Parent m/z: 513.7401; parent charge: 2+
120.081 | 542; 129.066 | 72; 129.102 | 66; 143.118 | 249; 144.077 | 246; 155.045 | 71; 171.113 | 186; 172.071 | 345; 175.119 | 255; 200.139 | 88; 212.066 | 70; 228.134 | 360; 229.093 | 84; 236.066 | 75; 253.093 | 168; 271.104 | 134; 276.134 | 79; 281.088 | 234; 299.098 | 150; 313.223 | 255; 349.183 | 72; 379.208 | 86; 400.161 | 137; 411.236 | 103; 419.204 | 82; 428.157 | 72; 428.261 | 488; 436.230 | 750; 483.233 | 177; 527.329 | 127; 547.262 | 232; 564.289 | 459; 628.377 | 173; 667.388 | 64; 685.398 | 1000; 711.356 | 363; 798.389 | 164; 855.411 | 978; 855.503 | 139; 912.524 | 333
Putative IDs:
1) [+43.0058]-QGSFQGGFR 0.80
2) anything else 0.20
Peaks accounted for: {"y1 +R": 175.119, "y3 +GF": 379.208, "y4 +G": 436.230, "y5 +Q": 564.289, "y6 +F": 711.356, "y7 +S": 798.389, "y8 +G": 855.411, "b1 +[+43.0058]-Q": 172.071, "b2 +G": 229.093, "y4-NH3": 419.204, "y5-NH3": 547.262, "b2-NH3": 212.066, "b3-NH3": 299.098, "a1": 144.077, "int. FQ": 276.134, "immonium F": 120.081}

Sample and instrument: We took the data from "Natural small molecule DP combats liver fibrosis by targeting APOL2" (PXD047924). The sample material stems from Homo sapiens. The sample: strain: LX-2; material: hepatic stellate cells (live-cell labeling); comparison: 20 µM DP-PT probe versus 20 µM DP-PT probe plus 100 µM DP. Peptides were generated by digestion with trypsin. Instrument used: Q Exactive. Fragmentation used: HCD.